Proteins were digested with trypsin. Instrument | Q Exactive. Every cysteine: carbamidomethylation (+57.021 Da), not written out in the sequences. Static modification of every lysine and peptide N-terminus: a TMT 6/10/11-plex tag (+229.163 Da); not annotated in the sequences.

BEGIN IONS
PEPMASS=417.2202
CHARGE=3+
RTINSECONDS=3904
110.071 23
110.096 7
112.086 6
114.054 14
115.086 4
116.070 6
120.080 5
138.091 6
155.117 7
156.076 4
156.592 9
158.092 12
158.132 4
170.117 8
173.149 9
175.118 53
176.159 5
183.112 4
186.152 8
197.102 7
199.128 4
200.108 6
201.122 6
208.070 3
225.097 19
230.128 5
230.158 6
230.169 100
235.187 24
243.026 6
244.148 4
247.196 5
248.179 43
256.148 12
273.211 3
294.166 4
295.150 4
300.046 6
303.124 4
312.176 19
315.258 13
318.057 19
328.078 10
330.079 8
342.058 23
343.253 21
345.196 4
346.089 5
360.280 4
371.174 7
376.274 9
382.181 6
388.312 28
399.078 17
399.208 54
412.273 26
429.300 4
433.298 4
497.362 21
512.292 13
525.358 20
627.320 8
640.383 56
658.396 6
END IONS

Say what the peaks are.
imm. H (110.071) | imm. R-17 (112.086) | y2(2+) (156.592) | y1-17 (158.092) | y1 (175.118) | y3(2+) (200.108) | whole tag (230.169) | y2-18 (294.166) | y2-17 (295.150) | y2 (312.176) | a1 (315.258) | b1 (343.253) | y3-17 (382.181) | y3 (399.208) | b2-98 (412.273) | y4 (512.292) | b3-98 (525.358) | y5 (627.320) | b4-98 (640.383)

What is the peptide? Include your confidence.
LS[Phospho]LDLSHR [99%]

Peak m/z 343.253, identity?
The peak at m/z 343.253 comes from b1, that is, the first residue (L), charge 1+.

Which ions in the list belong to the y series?
y1, y2, y3, y4 and y5.